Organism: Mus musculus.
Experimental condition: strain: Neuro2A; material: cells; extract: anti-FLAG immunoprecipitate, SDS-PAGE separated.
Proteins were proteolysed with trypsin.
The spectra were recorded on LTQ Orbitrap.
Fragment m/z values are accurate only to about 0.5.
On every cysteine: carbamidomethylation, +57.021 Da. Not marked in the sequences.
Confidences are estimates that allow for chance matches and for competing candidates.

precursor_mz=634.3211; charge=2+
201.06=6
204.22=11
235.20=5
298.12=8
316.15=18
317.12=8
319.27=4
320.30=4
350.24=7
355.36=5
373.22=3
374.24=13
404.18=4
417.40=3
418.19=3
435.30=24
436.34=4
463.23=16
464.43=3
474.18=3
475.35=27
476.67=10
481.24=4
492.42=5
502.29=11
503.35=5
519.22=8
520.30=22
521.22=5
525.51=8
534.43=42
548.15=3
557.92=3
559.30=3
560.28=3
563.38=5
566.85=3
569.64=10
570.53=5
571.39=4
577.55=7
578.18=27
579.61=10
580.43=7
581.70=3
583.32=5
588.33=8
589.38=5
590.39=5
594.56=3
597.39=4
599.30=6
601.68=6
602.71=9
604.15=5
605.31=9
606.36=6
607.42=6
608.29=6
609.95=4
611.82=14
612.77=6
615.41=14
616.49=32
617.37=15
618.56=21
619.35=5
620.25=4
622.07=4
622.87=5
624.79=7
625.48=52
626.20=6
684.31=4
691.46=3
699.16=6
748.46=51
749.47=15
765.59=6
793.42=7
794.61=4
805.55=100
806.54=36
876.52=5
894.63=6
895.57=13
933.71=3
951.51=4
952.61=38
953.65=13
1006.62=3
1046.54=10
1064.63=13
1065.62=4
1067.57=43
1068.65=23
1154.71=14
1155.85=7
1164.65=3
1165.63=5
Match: unidentified